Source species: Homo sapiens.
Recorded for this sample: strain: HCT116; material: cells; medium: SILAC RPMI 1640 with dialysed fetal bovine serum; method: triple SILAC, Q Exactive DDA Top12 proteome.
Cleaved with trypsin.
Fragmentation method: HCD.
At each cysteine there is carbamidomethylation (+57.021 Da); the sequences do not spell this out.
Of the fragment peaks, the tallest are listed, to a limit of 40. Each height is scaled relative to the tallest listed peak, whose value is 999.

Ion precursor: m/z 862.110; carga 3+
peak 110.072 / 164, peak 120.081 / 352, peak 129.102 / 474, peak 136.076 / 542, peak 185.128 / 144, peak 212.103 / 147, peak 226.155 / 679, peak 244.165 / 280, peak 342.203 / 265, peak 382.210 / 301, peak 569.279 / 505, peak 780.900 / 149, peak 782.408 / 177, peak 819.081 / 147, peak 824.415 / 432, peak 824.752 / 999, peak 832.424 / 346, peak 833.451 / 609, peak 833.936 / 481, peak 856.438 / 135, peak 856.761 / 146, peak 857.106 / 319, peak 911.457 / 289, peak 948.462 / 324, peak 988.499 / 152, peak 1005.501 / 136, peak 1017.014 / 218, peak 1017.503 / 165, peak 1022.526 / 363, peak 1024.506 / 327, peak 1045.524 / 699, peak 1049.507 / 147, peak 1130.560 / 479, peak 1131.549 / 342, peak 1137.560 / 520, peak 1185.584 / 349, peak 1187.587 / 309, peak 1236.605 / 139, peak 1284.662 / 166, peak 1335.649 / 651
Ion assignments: 782.41 y7 | 911.46 y8 +E | 1137.56 y10 +PE | 569.28 y10^2+ | 1335.65 y12 +PT | 780.90 y14^2+ +PK | 988.50 y18^2+ | 1017.01 y19^2+ +G | 1045.52 y20^2+ +G | 1130.56 y22^2+ +GL | 1187.59 y23^2+ +N | 824.42 y24^3+ +P | 382.21 b4 | 1024.51 b11 | 856.44 p-NH3^3+ | 212.10 internal GGP | 120.08 imm(F) | 824.75 y24^3+ iso1
Matches:
  LPNGLGGPNGFPKPTPEEGPPELNR 0.90
Calculated mass: 2583.3082 Da
Intensity explained: 50%
Bonds covered: 12 of 24
Protein match: Probable E3 ubiquitin-protein ligase IRF2BPL (IRF2BPL, Q9H1B7)
Residues: 189-213
Protein's organism: Homo sapiens
Order taken from the database: P8-F11, P12-K13, P14-T15, P16-E17, G19-R25